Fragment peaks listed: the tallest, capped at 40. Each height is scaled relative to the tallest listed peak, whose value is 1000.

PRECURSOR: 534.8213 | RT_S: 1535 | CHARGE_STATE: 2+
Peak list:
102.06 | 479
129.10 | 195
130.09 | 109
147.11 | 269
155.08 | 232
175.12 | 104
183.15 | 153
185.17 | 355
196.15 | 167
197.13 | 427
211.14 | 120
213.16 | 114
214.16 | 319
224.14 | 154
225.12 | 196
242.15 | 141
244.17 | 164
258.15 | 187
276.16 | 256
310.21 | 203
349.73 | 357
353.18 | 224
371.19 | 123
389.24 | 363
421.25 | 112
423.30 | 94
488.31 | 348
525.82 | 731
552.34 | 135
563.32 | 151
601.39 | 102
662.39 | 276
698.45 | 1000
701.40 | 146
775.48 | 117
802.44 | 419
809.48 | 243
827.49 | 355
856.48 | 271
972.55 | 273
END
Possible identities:
1) QLEPIVIEK (prob. 0.99)
Chemical formula: C49H85N11O15 | Calculated mass: 1067.6227 Da | Matched intensity: 77% | Bond coverage: 7 of 8 | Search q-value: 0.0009
Fragment matches: 102.06 -> immonium E; 129.10 -> y1-H2O; 130.09 -> y1-NH3; 147.11 -> y1; 183.15 -> int(PI-CO); 185.17 -> int(IV-CO); 211.14 -> int(PI); 213.16 -> int(IV); 214.16 -> a2; 224.14 -> b2-H2O; 225.12 -> b2-NH3; 242.15 -> b2; 258.15 -> y2-H2O; 276.16 -> y2; 310.21 -> int(PIV); 349.73 -> y6^2+; 353.18 -> b3-H2O; 371.19 -> b3; 389.24 -> y3; 423.30 -> int(PIVI); 488.31 -> y4; 525.82 -> parent-H2O^2+; 552.34 -> int(PIVIE); 563.32 -> b5-H2O; 601.39 -> y5; 662.39 -> b6-H2O; 698.45 -> y6; 775.48 -> b7-H2O; 809.48 -> y7-H2O; 827.49 -> y7

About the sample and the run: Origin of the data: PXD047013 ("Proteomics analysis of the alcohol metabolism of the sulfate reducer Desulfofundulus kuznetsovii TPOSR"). This sample is of Desulfofundulus sp. TPOSR origin. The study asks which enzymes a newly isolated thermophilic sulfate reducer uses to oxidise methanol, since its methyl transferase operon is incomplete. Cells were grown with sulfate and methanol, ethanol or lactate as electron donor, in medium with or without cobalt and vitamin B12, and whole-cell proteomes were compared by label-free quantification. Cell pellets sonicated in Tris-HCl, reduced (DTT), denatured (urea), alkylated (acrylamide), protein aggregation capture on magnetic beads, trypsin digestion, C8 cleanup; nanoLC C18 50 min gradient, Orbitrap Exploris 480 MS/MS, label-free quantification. Recorded for this sample: strain: TPOSR (DSM 110707); genome: GCF_011393055.1; material: cells; treatment: lactate (20 mM) as electron donor; time: mid-exponential phase. The enzyme used for digestion was trypsin. Note that the data were acquired on Orbitrap Exploris 480 with HCD fragmentation.